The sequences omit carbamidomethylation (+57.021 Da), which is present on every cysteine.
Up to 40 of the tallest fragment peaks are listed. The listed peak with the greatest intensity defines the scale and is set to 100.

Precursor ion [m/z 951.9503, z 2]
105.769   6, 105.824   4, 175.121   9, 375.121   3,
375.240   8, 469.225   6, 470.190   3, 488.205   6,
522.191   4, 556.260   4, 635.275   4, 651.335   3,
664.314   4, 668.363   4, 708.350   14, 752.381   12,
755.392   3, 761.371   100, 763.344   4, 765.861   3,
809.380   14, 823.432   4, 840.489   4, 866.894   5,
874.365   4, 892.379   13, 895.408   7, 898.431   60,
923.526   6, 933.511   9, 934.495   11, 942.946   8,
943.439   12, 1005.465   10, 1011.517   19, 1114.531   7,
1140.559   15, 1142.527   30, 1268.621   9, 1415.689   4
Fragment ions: {"y1": 175.12, "internal GDSD": 375.12, "y3": 375.24, "b5-H2O": 470.19, "b5": 488.21, "b6": 635.28, "y5": 664.31, "y11²⁺": 708.35, "y6": 761.37, "y12²⁺": 765.86, "y13²⁺": 809.38, "y14²⁺": 866.89, "b8-H2O": 874.37, "b8": 892.38, "y15²⁺": 895.41, "y7": 898.43, "precursor-H2O²⁺": 942.95, "precursor-NH3²⁺": 943.44, "b9": 1005.47, "y8": 1011.52, "a10": 1114.53, "y9": 1140.56, "b10": 1142.53, "y10": 1268.62, "y11": 1415.69}
Possible identities: {"IGDSDFQEIHPCESLR": "very strong, 99%"}
Mods: only the fixed ones
Elemental formula: C80H123N23O29S
Error: +14.8 ppm
Cleavages seen: 13 of 15
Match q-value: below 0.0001
From protein: Uncharacterized protein (CKN69_10410, A0A2R8A0H0)
Position in protein: 40-55
Neutral mass: 1901.886 Da

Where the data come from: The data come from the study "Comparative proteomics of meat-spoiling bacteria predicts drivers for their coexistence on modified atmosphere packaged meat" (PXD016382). Sample details: material: bacterial cells; medium: meat simulation medium; time: exponential growth phase. Proteins were digested with trypsin. Recorded with HCD fragmentation (instrument: Q Exactive HF-X).